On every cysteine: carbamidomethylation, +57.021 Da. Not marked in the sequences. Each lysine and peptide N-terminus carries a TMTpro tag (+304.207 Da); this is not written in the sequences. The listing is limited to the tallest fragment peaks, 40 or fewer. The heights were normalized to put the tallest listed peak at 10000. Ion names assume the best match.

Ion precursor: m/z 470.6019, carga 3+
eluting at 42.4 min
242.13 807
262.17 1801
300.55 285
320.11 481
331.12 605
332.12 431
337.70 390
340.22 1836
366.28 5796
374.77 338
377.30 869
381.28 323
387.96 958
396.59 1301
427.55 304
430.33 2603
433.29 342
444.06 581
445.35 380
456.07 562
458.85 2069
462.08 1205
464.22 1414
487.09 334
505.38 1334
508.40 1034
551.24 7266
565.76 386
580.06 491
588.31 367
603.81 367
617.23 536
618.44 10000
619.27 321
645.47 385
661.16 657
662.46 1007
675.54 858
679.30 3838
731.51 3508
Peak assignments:
- y2, 262.17
- y6(2+), 340.22
- b4(2+), 366.28
- y3, 377.30
- y7(2+), 396.59
- b5(2+), 430.33
- y4, 464.22
- b2, 505.38
- b7-H2O(2+), 508.40
- y5, 551.24
- b3 or b9(2+), 618.44
- y6, 679.30
- b4, 731.51
Rank 1: VTILQSSDSR
Conf.: very high, 99%
Modified residues: only the fixed ones
Precursor error: -0.6 ppm
Matched intensity: 73%
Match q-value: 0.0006
Residues whose order the peaks leave open: V1-T2, S9-R10

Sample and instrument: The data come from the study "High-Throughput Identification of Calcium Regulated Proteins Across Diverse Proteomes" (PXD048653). Organism of origin: Homo sapiens. The digesting enzyme was trypsin. The measurements used Orbitrap Eclipse as the mass spectrometer and CID for fragmentation. Fragment masses are of low resolution, good to about 0.5 m/z.